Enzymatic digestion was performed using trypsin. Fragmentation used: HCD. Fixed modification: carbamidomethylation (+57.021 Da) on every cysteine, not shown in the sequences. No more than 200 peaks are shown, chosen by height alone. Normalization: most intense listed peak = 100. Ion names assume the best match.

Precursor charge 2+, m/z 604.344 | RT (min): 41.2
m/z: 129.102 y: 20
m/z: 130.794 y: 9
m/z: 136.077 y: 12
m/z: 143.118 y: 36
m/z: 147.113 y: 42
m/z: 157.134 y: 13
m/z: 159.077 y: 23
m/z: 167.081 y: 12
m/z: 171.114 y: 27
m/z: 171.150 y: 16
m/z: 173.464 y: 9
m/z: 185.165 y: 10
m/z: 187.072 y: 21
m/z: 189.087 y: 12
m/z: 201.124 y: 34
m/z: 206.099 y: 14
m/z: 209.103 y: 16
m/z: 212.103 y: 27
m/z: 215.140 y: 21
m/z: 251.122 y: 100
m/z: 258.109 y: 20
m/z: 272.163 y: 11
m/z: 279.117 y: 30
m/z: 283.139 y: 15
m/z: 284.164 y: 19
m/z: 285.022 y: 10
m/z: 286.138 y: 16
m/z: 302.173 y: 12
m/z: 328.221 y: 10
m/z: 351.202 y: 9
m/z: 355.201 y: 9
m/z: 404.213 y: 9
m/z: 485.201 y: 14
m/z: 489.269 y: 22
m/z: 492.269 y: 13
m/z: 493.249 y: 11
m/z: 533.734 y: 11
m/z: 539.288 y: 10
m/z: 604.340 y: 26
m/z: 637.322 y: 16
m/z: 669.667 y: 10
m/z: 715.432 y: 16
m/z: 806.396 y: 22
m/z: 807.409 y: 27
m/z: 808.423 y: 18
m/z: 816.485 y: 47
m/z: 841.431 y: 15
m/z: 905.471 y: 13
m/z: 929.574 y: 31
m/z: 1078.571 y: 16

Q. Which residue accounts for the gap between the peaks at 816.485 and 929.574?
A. Taking the difference yields 113.089, in agreement with leucine or isoleucine (L/I), residue mass 113.084.

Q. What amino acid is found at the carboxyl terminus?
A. Lysine, symbol K.

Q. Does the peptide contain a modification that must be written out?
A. None.

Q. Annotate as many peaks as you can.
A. y1 +K at 147.113, y4 +NDL at 489.269, y6 +LI at 715.432, y7 +T at 816.485, y8 +L at 929.574, b2 +MF at 279.117, b4 +LT at 493.249, y1-18 at 129.102, a2 at 251.122, prec^2 at 604.340

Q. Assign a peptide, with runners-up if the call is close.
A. MFLTLINDLK - almost certain, 99%